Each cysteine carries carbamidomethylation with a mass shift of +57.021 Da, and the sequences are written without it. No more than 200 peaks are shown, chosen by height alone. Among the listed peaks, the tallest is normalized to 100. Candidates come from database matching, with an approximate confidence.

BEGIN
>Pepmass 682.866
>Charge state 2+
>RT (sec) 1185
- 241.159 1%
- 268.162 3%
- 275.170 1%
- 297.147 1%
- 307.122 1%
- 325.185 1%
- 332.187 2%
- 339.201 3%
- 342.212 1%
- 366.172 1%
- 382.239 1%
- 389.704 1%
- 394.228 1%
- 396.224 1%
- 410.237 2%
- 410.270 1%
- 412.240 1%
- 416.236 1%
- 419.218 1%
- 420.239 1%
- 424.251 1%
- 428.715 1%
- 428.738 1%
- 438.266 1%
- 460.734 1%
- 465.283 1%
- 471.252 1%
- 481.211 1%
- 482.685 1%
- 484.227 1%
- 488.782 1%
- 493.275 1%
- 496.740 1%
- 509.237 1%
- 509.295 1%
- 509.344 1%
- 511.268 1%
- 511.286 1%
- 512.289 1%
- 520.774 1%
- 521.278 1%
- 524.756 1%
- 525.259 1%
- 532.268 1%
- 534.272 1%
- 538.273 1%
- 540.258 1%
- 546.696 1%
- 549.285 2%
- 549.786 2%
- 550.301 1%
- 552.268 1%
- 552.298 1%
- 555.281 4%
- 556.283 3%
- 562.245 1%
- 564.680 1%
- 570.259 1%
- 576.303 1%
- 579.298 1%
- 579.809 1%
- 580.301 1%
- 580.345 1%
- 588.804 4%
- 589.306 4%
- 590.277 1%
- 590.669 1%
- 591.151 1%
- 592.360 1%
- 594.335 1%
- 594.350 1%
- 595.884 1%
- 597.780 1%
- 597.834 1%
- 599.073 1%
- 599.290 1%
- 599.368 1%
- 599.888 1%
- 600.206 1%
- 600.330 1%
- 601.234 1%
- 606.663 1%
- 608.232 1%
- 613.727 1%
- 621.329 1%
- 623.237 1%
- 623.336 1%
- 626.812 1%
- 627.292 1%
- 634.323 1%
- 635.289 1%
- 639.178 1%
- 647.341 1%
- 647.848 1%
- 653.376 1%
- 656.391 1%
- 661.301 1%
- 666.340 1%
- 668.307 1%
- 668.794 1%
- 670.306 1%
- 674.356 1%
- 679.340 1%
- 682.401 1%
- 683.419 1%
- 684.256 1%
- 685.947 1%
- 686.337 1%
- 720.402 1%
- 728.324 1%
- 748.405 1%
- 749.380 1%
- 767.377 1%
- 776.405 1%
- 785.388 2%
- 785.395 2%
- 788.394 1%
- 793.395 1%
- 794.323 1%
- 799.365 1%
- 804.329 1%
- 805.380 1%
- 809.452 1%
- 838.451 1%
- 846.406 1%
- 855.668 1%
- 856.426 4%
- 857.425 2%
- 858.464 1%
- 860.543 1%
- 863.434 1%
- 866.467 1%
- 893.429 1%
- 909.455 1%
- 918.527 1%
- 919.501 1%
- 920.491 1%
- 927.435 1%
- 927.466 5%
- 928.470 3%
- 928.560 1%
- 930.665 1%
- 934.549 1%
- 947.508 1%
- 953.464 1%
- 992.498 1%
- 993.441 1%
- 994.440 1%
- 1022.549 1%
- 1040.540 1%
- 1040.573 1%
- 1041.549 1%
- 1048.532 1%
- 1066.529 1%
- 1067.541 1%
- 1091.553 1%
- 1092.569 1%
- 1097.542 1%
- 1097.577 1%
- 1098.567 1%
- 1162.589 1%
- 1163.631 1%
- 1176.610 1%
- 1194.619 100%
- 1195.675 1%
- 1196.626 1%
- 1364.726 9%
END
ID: AVPGLAATQHSGAGK (99%)
Modified residues: none; Elemental formula: C58H97N19O19; Monoisotopic mass: 1363.7208 Da; Share of listed intensity explained: 77%; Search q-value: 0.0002; Protein: TonB-dependent receptor (CCNA_01203, A0A0H3C6R8); Position in protein: 67-81; Taxon: Caulobacter vibrioides; Order not shown by the fragments: T8-Q9, A13-K15
What each peak is:
275.170  y3 +AGK
332.187  y4 +G
419.218  y5 +S
785.388  y8 +TQH
856.426  y9 +A
428.715  y9++
927.466  y10 +A
1040.540  y11 +L
520.774  y11++
1097.577  y12 +G
549.285  y12++
1194.619  y13 +P
647.341  y14++ +V
268.162  b3 +AVP
325.185  b4 +G
438.266  b5 +L
580.345  b7 +AA
809.452  b9 +TQ
538.273  y6-H2O
666.340  y7-H2O
767.377  y8-H2O
909.455  y10-H2O
1022.549  y11-H2O
1176.610  y13-H2O
588.804  y13-H2O++
589.306  y13-NH3++
674.356  precursor-NH3++
1364.726  precursor
339.201  int. PGLA
410.237  int. PGLAA
511.286  int. PGLAAT
512.289  int. PGLAAT iso1
521.278  y11++ iso1
549.786  y12++ iso1
647.848  y14++ iso1
857.425  y9 iso1
928.470  y10 iso1
1041.549  y11 iso1

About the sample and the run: The origin of the sample is Caulobacter vibrioides NA1000. Experimental condition: strain: NA1000; medium: PYE. Enzymatic digestion was performed using trypsin. Measured on timsTOF Pro.